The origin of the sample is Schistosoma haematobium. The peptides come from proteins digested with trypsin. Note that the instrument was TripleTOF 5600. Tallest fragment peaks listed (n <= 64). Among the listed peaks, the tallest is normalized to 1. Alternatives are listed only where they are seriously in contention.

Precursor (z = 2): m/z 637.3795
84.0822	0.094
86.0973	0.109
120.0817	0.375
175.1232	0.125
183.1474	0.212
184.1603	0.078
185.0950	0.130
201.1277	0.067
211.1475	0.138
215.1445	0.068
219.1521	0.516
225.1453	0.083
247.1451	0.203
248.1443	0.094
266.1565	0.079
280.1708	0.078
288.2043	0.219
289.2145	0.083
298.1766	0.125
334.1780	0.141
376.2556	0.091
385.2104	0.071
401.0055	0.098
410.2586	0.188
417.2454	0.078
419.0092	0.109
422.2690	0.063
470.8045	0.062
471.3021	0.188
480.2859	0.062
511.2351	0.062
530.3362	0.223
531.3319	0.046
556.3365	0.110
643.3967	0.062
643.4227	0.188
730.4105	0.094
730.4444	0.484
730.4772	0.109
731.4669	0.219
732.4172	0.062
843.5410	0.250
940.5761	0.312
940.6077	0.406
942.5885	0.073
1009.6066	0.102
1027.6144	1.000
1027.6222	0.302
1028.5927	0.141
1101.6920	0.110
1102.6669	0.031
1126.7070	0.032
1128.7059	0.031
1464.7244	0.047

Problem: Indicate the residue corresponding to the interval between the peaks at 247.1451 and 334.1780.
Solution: gap=87.0329; residue=serine (S); residue mass=87.0320

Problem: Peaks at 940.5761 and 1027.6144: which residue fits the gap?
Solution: Between the peaks lies a gap of 87.0383, matching serine (S), for which the residue mass is 87.0320.

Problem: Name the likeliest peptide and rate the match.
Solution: FVSPISLLELR (confidence 99%)

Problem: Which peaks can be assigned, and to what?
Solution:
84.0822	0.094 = none
86.0973	0.109 = L/I immonium
120.0817	0.375 = F immonium
175.1232	0.125 = none
183.1474	0.212 = none
184.1603	0.078 = none
185.0950	0.130 = none
201.1277	0.067 = none
211.1475	0.138 = none
215.1445	0.068 = none
219.1521	0.516 = a2
225.1453	0.083 = none
247.1451	0.203 = b2
248.1443	0.094 = none
266.1565	0.079 = none
280.1708	0.078 = none
288.2043	0.219 = y2
289.2145	0.083 = none
298.1766	0.125 = int(SPI)
334.1780	0.141 = b3
376.2556	0.091 = none
385.2104	0.071 = int(SPIS)
401.0055	0.098 = none
410.2586	0.188 = none
417.2454	0.078 = y3
419.0092	0.109 = none
422.2690	0.063 = y7^2
470.8045	0.062 = none
471.3021	0.188 = none
480.2859	0.062 = none
511.2351	0.062 = none
530.3362	0.223 = y4
531.3319	0.046 = none
556.3365	0.110 = none
643.3967	0.062 = none
643.4227	0.188 = y5
730.4105	0.094 = none
730.4444	0.484 = y6
730.4772	0.109 = none
731.4669	0.219 = none
732.4172	0.062 = none
843.5410	0.250 = y7
940.5761	0.312 = y8
940.6077	0.406 = none
942.5885	0.073 = none
1009.6066	0.102 = y9-18
1027.6144	1.000 = y9
1027.6222	0.302 = none
1028.5927	0.141 = none
1101.6920	0.110 = none
1102.6669	0.031 = none
1126.7070	0.032 = none
1128.7059	0.031 = none
1464.7244	0.047 = none

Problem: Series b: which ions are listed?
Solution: b2 and b3.

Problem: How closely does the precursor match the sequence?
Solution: theoretical_mz=637.3794; error=+0.2 ppm.

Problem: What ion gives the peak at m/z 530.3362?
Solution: m/z 530.3362 is assigned as y4, that is, the last 4 residues (LELR), charge 1+.